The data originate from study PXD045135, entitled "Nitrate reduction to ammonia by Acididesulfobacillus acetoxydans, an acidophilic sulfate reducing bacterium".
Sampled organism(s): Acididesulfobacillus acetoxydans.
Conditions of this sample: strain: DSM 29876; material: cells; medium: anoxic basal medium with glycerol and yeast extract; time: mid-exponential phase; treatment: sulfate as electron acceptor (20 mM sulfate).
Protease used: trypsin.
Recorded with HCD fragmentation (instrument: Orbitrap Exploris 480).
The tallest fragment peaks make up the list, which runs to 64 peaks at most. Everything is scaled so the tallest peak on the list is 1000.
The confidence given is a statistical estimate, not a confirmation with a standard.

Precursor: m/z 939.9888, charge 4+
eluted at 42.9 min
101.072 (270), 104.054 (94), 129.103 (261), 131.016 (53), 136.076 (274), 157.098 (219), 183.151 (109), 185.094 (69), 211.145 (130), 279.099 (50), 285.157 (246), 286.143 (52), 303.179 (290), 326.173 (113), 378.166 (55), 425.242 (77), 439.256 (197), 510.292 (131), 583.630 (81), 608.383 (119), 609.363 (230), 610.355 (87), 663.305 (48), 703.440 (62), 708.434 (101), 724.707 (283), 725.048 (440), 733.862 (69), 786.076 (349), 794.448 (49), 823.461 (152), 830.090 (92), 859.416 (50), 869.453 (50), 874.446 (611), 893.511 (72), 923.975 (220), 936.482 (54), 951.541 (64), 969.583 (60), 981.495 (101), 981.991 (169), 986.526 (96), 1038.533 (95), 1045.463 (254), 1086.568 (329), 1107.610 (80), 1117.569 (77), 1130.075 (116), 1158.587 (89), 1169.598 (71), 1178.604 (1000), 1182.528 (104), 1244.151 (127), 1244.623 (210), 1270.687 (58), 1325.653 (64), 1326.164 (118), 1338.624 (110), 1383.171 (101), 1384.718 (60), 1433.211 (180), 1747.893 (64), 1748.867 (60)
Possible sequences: {"GVQPLLDAVVDYMPSPLDVPAIKGVHPETGENDQR": "very strong"}
Calculated monoisotopic mass: 3755.8829 Da; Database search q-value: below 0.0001; Taxon: Acididesulfobacillus acetoxydans; Residues whose order the peaks leave open: G1-V2, P4-L6, D7-A8, P16-L17, P20-I22, G24-V25, P27-D33, Q34-R35
Matched peaks: y22++ (1178.604), y16++ (874.446), y22+++ (786.076), y20++ (1086.568), y2 (303.179), y20+++ (724.707), immonium Y (136.076), immonium Q (101.072), a2 (129.103), y9 (1045.463), b3 (285.157), internal-PLLDAV (609.363), y17++ (923.975), b2 (157.098), internal-PLLD (439.256), y18++ isotope (981.991), internal-PLLDA (510.292), internal-PL (211.145), y23++ (1244.151), b6 (608.383), y24++ isotope (1326.164), y21++ (1130.075), internal-PLD (326.173), y12 (1338.624), internal-PL-CO (183.151), y10 (1182.528), y25++ (1383.171), y18++ (981.495), immonium M (104.054), b11 (1107.610), internal-PLDV (425.242), b9 (893.511), y22-H2O++ (1169.598), internal-PS (185.094), y13++ (733.862), y24++ (1325.653), y16 (1747.893), b13-NH3 (1384.718), b12 (1270.687), internal-VDY (378.166), internal-DAV (286.143), internal-DY (279.099), b8 (794.448)